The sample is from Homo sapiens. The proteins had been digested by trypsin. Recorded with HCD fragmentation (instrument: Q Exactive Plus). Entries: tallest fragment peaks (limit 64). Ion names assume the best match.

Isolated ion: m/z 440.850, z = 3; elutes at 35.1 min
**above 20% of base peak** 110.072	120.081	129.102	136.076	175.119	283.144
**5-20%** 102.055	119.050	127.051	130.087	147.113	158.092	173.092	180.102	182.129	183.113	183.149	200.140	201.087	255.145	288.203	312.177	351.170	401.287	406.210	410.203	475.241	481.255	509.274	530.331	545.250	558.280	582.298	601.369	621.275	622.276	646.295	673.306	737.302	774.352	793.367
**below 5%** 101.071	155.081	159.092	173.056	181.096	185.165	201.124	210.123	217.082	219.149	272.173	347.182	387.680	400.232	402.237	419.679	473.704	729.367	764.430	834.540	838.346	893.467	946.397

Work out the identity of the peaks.
175.119 y1, 312.177 y2, 475.241 y3, 622.276 y4, 737.302 y5, 838.346 y6, 419.679 y6^2, 158.092 y1-NH3, 558.280 y4-CH4SO, 673.306 y5-CH4SO, 774.352 y6-CH4SO, 387.680 y6-CH4SO^2, 946.397 y8-CH4SO, 283.144 a2, 173.056 internal GD, 217.082 internal DT, 110.072 imm(H), 120.081 imm(F), 136.076 imm(Y)

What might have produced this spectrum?
- YFGDTDM(+15.99)YHR [very high, 99%]

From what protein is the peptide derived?
DnaJ homolog subfamily B member 12 (DNAJB12, Q9NXW2), residues 345 to 354.

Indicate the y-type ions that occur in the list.
y1, y2, y3, y4, y5 and y6.